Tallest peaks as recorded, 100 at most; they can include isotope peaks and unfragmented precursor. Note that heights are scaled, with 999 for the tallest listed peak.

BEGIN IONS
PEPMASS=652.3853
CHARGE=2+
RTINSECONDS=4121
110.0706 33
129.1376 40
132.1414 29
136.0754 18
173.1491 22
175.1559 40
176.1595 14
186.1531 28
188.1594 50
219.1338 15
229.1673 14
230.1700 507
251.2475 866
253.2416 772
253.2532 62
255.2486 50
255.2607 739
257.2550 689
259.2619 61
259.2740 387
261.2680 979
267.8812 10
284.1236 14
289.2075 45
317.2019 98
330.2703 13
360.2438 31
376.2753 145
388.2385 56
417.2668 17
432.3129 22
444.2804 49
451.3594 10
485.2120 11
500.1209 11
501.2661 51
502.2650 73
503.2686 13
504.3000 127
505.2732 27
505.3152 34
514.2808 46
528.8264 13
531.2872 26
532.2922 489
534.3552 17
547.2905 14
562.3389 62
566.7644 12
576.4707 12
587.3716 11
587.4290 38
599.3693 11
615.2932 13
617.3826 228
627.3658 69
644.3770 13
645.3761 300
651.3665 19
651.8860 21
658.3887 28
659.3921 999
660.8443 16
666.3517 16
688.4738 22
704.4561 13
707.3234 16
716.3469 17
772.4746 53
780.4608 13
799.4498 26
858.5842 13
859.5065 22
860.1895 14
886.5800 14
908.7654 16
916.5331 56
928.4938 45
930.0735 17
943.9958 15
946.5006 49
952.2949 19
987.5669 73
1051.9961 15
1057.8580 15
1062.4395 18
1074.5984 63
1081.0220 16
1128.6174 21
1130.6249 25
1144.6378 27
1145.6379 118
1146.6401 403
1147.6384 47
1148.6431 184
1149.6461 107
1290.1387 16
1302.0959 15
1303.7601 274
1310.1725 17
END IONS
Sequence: (+229.16)-SAGSIPGEK(+229.16) (99%)
Modified residues: a TMT 6/10/11-plex tag on the N-terminus and a TMT 6/10/11-plex tag on K9 | Molecular formula: C51[13C]8H100N12[15N]2O18 | Theoretical neutral mass: 1302.7549 Da | Precursor error: +0.9 ppm | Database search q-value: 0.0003 | Residues whose order the peaks leave open: none
Peaks accounted for: 659.3921 [y4], 230.1700 [tag ion], 532.2922 [b4], 645.3761 [b5], 1303.7601 [parent], 617.3826 [a5], 376.2753 [y1], 504.3000 [a4], 317.2019 [b1], 987.5669 [y8], 627.3658 [b5-H2O], 562.3389 [y3], 916.5331 [y7], 388.2385 [b2], 772.4746 [y5], 514.2808 [b4-H2O], 289.2075 [a1], 928.4938 [b8], 129.1376 [reporter], 505.3152 [y2], 360.2438 [a2], 799.4498 [b7], 859.5065 [y6], 417.2668 [a3], 284.1236 [int(PGE)]

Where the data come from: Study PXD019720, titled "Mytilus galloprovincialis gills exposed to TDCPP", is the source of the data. The sample comes from Mytilus galloprovincialis. Sample details: run type: fraction series; material: gills; mixed conditions: control, solvent control (acetone) and TDCPP 10 µg/L at 7 and 28 days; extract: high pH reversed-phase peptide fraction; fraction: fraction 4. The protease used was trypsin. The instrument used was LTQ Orbitrap Elite.